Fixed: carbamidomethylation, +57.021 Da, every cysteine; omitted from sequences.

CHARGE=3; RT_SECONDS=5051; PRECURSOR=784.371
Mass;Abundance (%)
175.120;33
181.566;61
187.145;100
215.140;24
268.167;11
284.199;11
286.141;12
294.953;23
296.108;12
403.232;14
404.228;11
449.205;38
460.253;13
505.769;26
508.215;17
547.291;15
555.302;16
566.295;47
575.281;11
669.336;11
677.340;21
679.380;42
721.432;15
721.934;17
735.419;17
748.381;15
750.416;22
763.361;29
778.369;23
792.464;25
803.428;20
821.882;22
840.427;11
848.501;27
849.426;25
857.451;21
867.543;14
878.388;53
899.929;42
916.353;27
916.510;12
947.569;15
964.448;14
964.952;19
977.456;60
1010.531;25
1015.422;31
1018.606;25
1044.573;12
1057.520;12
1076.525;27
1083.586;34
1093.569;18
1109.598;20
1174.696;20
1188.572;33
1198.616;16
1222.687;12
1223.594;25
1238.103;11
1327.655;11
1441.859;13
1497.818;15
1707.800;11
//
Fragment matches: y(1) = 175.12; y(3) = 460.25; y(4) = 575.28; y(6) = 763.36; y(7) = 878.39; y(8) = 977.46; y(9) = 1076.53; y(10) = 1223.59; b(8) = 916.35; b(9) = 1015.42; a(2) = 296.11; parent-18^3+ = 778.37; internal AVI = 284.20
Best match: CYYADTAAVIFVVDSTDK[Acetyl]DR, 0.99
Mods: acetylation on K18 | Chemical formula: C103H155N25O36S | Calculated mass: 2350.0787 Da | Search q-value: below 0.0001 | Protein: ADP-ribosylation factor-like protein 1 (ARL1, P38116) | Position in protein: 81-100 | Precursor neutral mass: 2350.091 Da | Residues whose order the peaks leave open: C1-A8, S15-T16, K18-D19

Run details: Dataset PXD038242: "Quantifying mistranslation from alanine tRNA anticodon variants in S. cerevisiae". The sample is from Saccharomyces cerevisiae. Sample details: material: cells; medium: medium lacking leucine and uracil. Proteins were subjected to digestion with trypsin. Fragmentation: HCD; instrument: Orbitrap Eclipse.